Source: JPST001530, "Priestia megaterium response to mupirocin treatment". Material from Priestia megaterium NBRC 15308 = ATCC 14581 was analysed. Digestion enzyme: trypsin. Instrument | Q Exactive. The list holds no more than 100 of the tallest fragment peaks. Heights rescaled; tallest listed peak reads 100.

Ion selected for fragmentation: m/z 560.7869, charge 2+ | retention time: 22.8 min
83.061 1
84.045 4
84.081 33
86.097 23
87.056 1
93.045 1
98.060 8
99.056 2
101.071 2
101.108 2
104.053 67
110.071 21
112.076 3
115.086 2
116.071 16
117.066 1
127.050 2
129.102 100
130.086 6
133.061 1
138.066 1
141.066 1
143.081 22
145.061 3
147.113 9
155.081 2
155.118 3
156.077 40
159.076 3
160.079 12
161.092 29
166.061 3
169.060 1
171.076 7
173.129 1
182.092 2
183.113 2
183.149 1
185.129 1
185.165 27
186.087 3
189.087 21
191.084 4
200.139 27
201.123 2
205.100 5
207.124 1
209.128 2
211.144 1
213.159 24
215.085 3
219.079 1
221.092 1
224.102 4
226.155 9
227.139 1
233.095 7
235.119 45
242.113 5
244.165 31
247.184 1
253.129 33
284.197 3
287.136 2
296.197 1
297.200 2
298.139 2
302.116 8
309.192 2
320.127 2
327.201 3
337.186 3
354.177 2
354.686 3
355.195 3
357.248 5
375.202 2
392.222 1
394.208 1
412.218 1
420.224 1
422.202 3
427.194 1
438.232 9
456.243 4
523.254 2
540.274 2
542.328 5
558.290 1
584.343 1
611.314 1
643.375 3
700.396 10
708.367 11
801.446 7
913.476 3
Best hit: TSMTGTGQLPK
Estimated probability: 99%
Mods: none | Elemental formula: C46H81N13O17S | Theoretical neutral mass: 1119.5594 Da | Explained intensity: 48% | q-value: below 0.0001 | Source protein: Serine--tRNA ligase (serS, A0A0B6AWZ1) | Protein positions: 203-213 | Measured neutral mass: 1119.559 Da
Fragment assignments: 129.102 -> y1-H2O, 104.053 -> immonium M, 84.081 -> immonium K-NH3, 244.165 -> y2, 161.092 -> a2, 86.097 -> immonium L/I, 189.087 -> b2, 700.396 -> y7, 147.113 -> y1, 226.155 -> y2-H2O, 302.116 -> b3-H2O, 801.446 -> y8, 171.076 -> b2-H2O, 130.086 -> y1-NH3, 542.328 -> y5, 357.248 -> y3, 84.045 -> immonium Q-NH3, 643.375 -> y6, 101.108 -> immonium K, 101.071 -> immonium Q, 320.127 -> b3, 287.136 -> int. TGQ, 227.139 -> y2-NH3, 392.222 -> y8-H2O^2